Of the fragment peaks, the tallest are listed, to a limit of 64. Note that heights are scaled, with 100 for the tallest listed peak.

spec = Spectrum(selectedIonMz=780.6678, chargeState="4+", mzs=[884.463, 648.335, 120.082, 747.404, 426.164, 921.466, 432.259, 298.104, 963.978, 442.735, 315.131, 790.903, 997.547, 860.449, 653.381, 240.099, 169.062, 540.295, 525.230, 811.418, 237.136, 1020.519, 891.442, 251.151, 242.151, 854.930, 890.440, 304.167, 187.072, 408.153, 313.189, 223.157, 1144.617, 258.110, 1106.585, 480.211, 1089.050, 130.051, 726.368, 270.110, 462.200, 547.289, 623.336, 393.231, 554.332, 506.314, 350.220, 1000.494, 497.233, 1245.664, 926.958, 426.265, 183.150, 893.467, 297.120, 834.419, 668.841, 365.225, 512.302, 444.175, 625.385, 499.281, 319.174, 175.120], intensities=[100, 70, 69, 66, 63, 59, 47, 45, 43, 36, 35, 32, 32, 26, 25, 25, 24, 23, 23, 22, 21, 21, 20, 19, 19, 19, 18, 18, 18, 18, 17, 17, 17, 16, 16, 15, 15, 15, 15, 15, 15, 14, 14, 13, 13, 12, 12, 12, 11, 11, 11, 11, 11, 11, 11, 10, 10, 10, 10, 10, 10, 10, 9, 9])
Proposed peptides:
1. AGLALQPIATALFANSPFTEGKPNGFLSMR - 90%
Chemical formula: C142H223N37O40S | Precursor mass error: +4.7 ppm | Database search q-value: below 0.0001 | Observed mass: 3118.642 Da | Order taken from the database: A1-L3, L5-Q6, P7-L12, P17-F18, T19-E20, G21-K22, P23-M29
Peak identities: y1 at 175.120; y8 at 921.466; y10 at 1106.585; y12^2+ at 668.841; y14^2+ at 790.903; y15^2+ at 834.419; y16^2+ at 891.442; y17^2+ at 926.958; y18^2+ at 1000.494; b3 at 242.151; b4 at 313.189; b6 at 554.332; imm(F) at 120.082

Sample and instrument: Species sampled: Arabidopsis thaliana. Sample details: strain: Col-0; genotype: wild type; material: seedlings (cotyledons); treatment: lincomycin; time: 6 days after sowing; extract: soluble protein fraction. Digestion enzyme: trypsin. Instrument | Q Exactive.